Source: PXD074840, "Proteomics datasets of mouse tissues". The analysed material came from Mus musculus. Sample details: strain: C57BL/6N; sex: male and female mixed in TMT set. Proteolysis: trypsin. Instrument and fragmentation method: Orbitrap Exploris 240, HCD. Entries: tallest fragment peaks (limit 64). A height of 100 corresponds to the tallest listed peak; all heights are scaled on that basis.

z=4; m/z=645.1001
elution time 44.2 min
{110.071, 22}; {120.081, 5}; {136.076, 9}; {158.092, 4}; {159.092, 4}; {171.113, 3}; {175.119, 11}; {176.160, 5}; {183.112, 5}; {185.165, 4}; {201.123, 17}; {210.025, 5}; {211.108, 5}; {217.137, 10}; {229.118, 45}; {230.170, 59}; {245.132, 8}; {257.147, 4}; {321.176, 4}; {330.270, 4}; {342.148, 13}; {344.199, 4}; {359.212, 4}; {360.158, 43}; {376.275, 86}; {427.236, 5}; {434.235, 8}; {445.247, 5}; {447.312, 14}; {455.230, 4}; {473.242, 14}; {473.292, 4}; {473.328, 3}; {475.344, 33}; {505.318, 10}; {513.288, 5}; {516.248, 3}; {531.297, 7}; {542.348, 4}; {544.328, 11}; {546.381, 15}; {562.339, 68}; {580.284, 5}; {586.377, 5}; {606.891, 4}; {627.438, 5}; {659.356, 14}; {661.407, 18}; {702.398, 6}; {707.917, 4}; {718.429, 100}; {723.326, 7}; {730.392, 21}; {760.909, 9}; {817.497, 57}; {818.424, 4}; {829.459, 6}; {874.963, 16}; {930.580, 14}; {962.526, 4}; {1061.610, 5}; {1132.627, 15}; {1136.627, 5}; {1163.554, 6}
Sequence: [TMT6plex]-EATQAVLDK[TMT6plex]PETLSSDASTR, probability 90%
Modified residues: a TMT 6/10/11-plex tag on the N-terminus and a TMT 6/10/11-plex tag on K9
Molecular formula: C103[13C]8H187N27[15N]2O40
Theoretical neutral mass: 2576.3699 Da
Share of listed intensity explained: 20%
Backbone bonds with an ion: 11 of 19
Source protein: Very long-chain specific acyl-CoA dehydrogenase, mitochondrial (Acadvl, P50544)
Protein positions: 44-63
Species: Mus musculus
Residues whose order the peaks leave open: A2-T3, P10-L13, S14-D16, A17-T19
Assignments: 158.09 [y1-NH3] | 175.12 [y1] | 230.17 [tag ion] | 359.21 [b1] | 434.24 [y4] | 513.29 [b3-H2O] | 531.30 [b3] | 659.36 [b4] | 702.40 [a5] | 707.92 [b9 2+] | 723.33 [y7] | 730.39 [b5] | 760.91 [y12 2+] | 818.42 [y13 2+] | 829.46 [b6] | 874.96 [y14 2+] | 1163.55 [y11]